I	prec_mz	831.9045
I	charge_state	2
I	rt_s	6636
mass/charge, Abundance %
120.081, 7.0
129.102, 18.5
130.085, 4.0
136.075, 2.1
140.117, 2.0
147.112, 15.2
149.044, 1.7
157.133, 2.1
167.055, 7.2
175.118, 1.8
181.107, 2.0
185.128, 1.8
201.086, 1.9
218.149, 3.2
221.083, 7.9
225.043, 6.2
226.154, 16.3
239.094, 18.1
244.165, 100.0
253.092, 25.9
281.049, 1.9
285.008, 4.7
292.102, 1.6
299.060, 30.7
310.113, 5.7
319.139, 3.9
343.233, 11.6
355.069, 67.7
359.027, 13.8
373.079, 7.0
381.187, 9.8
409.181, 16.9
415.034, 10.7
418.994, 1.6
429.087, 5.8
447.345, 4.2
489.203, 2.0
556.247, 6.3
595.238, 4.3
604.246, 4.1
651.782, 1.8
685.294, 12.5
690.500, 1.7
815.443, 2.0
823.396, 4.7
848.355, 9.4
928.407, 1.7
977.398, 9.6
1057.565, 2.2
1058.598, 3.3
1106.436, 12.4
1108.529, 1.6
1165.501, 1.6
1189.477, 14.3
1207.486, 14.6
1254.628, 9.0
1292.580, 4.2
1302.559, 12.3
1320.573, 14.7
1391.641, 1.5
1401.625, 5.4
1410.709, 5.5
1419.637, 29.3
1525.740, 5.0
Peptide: HDGVFEYEETIVPK
P(correct): 99%
Modifications: none | Calculated monoisotopic mass: 1661.7937 Da | Mass error: +0.4 ppm | Explained intensity: 66% | Cleavages seen: 13 of 13 | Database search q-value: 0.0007 | Order taken from the database: none
Interpreted peaks: 244.165 (y2), 1419.637 (b12), 253.092 (b2), 129.102 (y1-H2O), 409.181 (b4), 226.154 (y2-H2O), 147.112 (y1), 1320.573 (b11), 1207.486 (b10), 1189.477 (b10-H2O), 685.294 (b6), 1106.436 (b9), 1302.559 (b11-H2O), 343.233 (y3), 381.187 (a4), 977.398 (b8), 848.355 (b7), 1254.628 (y10), 120.081 (immonium F), 556.247 (b5), 310.113 (b3), 1410.709 (y12), 1401.625 (b12-H2O), 1525.740 (y13), 823.396 (parent-NH3++), 595.238 (b10-H2O++), 1292.580 (a11), 604.246 (b10++), 130.085 (y1-NH3), 136.075 (immonium Y), 815.443 (y7), 489.203 (b8++), 651.782 (b11-H2O++), 292.102 (b3-H2O), 1391.641 (a12)

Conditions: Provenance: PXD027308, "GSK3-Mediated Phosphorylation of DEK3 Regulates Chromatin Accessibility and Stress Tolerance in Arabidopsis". The sample under study is from Arabidopsis thaliana. Sample conditions: material: seedling nuclei; time: 10 days old; genotype: DEK3 T313A-GFP (phospho-null); treatment: GFP immunoprecipitation; extract: anti-GFP pull-down of cross-linked nuclear extract. Digested with trypsin. Run on Q Exactive, fragmented with HCD.